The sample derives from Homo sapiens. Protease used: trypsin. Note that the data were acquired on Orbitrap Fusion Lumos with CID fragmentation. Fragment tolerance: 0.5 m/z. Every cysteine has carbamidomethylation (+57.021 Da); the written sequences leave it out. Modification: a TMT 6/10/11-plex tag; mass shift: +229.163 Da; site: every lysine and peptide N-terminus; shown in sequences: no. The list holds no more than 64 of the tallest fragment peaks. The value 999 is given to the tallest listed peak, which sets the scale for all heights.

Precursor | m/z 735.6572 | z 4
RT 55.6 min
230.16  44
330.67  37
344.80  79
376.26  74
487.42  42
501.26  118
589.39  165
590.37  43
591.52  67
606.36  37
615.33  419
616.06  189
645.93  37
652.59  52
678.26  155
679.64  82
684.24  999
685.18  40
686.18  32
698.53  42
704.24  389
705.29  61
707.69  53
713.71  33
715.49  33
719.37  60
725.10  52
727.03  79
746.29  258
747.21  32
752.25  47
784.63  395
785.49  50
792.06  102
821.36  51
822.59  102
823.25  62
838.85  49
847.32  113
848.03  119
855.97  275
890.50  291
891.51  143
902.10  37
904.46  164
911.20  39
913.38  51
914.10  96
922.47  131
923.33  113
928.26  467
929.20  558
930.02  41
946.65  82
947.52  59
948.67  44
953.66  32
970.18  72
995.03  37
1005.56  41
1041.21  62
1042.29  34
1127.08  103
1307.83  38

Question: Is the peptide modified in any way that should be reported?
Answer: No, there is none to report.

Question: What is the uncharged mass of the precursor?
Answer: Subtract 1.00728 from the m/z and multiply the result by 4: 2938.600 Da.

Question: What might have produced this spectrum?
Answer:
#1 TKPSELDQGKYDADDNVK 0.99

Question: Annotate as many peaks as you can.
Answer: y1 (376.26) | y3 (589.39) | y4 (704.24) | y6 (890.50) | y7 (1005.56) | y10^2+ (792.06) | y11^2+ (855.97) | y12^2+ (913.38) | y13^2+ (970.18) | b2^2+ (344.80) | b5^2+ (501.26) | b7^2+ (615.33) | b8^2+ (679.64) | b12^3+ (684.24) | b14^3+ (746.29) | b15^3+ (784.63) | b16^3+ (822.59) | y12-H2O^2+ (904.46) | y11-H2O^2+ or y11-NH3^2+ (847.32) | y3 iso1 (590.37) | y4 iso1 (705.29) | y6 iso1 (891.51)

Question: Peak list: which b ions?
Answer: b2, b5, b7, b8, b12, b14, b15 and b16.

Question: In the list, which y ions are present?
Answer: y1, y3, y4, y6, y7, y10, y11, y12 and y13.

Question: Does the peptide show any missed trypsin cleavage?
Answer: 1 found, after K10.